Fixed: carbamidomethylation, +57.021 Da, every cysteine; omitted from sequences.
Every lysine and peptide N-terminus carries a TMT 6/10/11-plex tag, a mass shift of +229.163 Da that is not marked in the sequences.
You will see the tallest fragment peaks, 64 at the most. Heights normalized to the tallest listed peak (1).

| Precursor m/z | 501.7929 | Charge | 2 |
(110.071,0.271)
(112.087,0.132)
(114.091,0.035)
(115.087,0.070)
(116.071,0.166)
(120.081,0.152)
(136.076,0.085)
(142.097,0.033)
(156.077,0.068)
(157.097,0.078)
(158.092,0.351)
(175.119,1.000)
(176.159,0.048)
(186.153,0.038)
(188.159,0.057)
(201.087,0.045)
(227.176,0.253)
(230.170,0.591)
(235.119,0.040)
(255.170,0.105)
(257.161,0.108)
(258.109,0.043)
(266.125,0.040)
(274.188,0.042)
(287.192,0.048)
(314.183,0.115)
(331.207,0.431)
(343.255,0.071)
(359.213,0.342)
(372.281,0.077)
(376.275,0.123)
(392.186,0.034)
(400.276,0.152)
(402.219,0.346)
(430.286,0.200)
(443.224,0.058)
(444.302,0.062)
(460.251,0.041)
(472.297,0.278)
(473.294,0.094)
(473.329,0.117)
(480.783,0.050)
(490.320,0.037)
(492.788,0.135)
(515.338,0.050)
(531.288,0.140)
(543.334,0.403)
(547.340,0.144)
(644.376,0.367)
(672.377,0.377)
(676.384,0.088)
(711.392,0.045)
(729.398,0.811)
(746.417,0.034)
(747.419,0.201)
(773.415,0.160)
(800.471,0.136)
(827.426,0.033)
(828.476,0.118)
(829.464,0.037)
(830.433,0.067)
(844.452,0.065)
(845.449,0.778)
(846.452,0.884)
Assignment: ELAEGVR
Certainty: 99%
Modified residues: only the fixed ones
Elemental formula: C40[13C]4H76N11[15N]O14
Precursor mass error: +0.4 ppm
Cleavages seen: 6 of 6
Taxon: Synechococcus elongatus
Neutral mass: 1001.571 Da
Labelled peaks:
175.12,y1 +R
274.19,y2 +V
331.21,y3 +G
460.25,y4 +E
531.29,y5 +A
644.38,y6 +L
359.21,b1 +E
472.30,b2 +L
543.33,b3 +A
672.38,b4 +E
729.40,b5 +G
158.09,y1-NH3
257.16,y2-NH3
314.18,y3-NH3
443.22,y4-NH3
711.39,b5-H2O
444.30,a2
515.34,a3
492.79,p-H2O^2+
157.10,internal-GV
201.09,internal-AE
258.11,internal-AEG
112.09,R-NH3 immonium
230.17,cleaved tag
473.29,b2 M+1

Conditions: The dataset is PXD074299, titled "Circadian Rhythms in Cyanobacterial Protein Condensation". The sample under study is from Synechococcus elongatus PCC 7942 = FACHB-805. The protease used was trypsin. Run on Orbitrap Fusion Lumos, fragmented with HCD.